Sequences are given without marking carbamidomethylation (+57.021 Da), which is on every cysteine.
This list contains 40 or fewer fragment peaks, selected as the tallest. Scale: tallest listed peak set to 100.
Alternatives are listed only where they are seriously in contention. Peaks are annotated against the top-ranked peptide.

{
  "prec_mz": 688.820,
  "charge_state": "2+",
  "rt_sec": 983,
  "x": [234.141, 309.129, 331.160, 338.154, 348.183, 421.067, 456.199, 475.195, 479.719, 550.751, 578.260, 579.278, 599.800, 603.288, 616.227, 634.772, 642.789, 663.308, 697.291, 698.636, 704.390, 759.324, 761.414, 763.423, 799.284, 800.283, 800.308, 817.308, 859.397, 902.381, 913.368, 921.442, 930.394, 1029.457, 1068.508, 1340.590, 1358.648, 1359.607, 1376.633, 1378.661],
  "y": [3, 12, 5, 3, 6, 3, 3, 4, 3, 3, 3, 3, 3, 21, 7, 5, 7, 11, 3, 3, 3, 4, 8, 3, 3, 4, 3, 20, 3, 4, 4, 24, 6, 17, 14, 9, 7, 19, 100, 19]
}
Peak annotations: 234.141 = y2, 309.129 = b3, 331.160 = y3-NH3, 348.183 = y3, 456.199 = b4, 603.288 = y11^2, 616.227 = b5, 704.390 = y7, 761.414 = y8, 799.284 = b8-H2O, 800.283 = b8-NH3, 817.308 = b8, 913.368 = b9-NH3, 921.442 = y9, 930.394 = b9, 1029.457 = b10, 1068.508 = y10, 1376.633 = prec
Peptide: GNHFCGGSLVNSK
How sure: 0.99
Alternative assignments: n/a
Intensity explained: 68%
Neutral mass: 1375.625 Da

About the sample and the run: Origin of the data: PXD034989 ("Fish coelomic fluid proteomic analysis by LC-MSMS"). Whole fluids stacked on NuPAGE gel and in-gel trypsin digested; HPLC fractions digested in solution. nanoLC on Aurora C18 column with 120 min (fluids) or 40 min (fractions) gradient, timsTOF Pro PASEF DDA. The protease used was trypsin. Recorded on timsTOF Pro.